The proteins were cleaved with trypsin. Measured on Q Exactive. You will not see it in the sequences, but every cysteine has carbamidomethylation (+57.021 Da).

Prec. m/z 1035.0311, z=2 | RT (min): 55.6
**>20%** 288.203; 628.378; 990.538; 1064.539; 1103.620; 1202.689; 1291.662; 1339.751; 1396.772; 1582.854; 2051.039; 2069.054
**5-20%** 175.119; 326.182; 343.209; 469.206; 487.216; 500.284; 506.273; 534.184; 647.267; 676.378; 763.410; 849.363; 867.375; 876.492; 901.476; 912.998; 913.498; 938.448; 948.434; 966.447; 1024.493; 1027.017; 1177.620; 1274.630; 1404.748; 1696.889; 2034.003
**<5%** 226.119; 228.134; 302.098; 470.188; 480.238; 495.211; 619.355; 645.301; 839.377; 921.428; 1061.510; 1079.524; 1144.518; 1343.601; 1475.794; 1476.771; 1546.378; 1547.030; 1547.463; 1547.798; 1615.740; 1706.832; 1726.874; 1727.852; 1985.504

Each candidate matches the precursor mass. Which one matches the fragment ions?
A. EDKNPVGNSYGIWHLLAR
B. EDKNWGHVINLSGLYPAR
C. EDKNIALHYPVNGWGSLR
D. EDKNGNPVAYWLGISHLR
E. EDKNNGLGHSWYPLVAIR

EDKNWGHVINLSGLYPAR (B). Looking at matched b and y ions, we get 5 for A, 19 for B, 6 for C, 7 for D and 6 for E.

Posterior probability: 0.99
Fragment annotation: 175.119 y1; 228.134 internal IN; 326.182 y3-NH3; 343.209 y3; 469.206 b4-H2O; 470.188 b4-NH3; 480.238 internal WGHV; 487.216 b4; 495.211 internal NWGH; 506.273 y4; 619.355 y5; 676.378 y6; 763.410 y7; 839.377 a7; 849.363 b7-H2O; 867.375 b7; 876.492 y8; 912.998 y16++; 938.448 a8; 948.434 b8-H2O; 966.447 b8; 990.538 y9; 1061.510 b9-H2O; 1079.524 b9; 1103.620 y10; 1202.689 y11; 1339.751 y12; 1396.772 y13; 1582.854 y14; 1696.889 y15; 2069.054 precursor